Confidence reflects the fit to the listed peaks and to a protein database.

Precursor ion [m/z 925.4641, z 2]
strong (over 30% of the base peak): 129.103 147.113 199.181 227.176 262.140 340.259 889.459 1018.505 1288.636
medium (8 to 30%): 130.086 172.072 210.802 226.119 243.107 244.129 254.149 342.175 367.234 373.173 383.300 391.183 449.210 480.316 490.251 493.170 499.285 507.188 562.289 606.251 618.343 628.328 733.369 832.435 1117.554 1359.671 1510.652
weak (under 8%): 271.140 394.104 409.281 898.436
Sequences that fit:
* IILC[Trioxidation]AGNVEGVDKVEDK	fairly high, 90%
Chemical formula: C77H132N20O30S
Mass error: -0.1 ppm
Bond coverage: 11 of 16
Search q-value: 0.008
From protein: Potassium binding protein Kbp (lysM, Q0KCT9)
Residues: 87-103
Order not fixed by the main ion series: G6-E9, G10-V11
Ion assignments: a_2 (199.18); b_2 (227.18); y_2 (262.14); y_8 (889.46); y_1-H2O (129.10); y_1 (147.11); b_3 (340.26); y_12 (1288.64); y_4 (490.25); y_3 (391.18); y_1-NH3 (130.09); y_3-H2O (373.17); y_5 (618.34); y_2-H2O (244.13); b_5 (562.29); internal AGNV (342.18); internal ILC[Trioxidation]A (449.21); y_13 (1359.67); b_11 (1117.55); internal GN (172.07); y_14 (1510.65); internal AGN (243.11); internal C[Trioxidation]AGN (394.10); internal GNV (271.14)

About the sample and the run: The analysed material came from Cupriavidus necator H16. The sample: strain: Re2058/pCB113 (derived from H16); material: promoter pull-down eluate from crude protein extract; medium: mineral salts medium with canola oil and urea; treatment: promoter DNA pull-down. Enzyme: trypsin. Acquired on Q Exactive HF. Fragments with a clear isotope pattern were recalculated as singly charged ions.